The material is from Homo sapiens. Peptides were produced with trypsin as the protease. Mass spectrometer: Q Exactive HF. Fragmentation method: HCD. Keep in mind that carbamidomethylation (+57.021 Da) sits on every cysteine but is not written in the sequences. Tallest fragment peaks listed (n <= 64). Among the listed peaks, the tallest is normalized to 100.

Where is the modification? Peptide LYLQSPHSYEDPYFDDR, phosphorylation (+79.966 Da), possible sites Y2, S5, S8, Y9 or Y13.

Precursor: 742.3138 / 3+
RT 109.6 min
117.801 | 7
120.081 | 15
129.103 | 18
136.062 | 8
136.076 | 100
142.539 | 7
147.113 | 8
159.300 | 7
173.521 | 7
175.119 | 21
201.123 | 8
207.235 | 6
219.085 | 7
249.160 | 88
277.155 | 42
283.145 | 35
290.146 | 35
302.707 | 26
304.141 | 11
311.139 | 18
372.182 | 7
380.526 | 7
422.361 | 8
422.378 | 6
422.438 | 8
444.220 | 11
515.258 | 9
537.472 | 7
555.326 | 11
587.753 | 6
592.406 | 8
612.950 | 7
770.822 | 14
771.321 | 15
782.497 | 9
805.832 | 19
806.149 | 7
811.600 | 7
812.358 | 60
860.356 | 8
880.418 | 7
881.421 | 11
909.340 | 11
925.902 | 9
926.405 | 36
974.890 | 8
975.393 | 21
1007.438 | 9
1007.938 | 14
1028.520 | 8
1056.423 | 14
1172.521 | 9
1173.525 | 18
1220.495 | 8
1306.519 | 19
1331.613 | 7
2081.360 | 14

Result: site S5, LYLQS(ph)PHSYEDPYFDDR. The modification must be on S5, not on Y2, to fit b2 at 277.155 and y15^2 at 974.890. The assignment to S5 agrees with y12^2 at 770.822 and y10 at 1306.519, while the assignment to S8 does not. Take y12^2 at 770.822 and y10 at 1306.519: this evidence fits S5 and not Y9.

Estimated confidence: confident, 99%
Peaks accounted for: 175.119 = y1 | 290.146 = y2 | 812.358 = y6 | 1056.423 = y8 | 1306.519 = y10 | 770.822 = y12^2 | 974.890 = y15^2 | 277.155 = b2 | 909.340 = y14-H2O^2 | 925.902 = y15-H3PO4^2 | 1007.438 = y16-H3PO4^2 | 249.160 = a2 | 283.145 = int(YF-CO) | 311.139 = int(YF) | 120.081 = F immonium | 136.076 = Y immonium | 771.321 = y12^2 13C | 1007.938 = y16-H3PO4^2 13C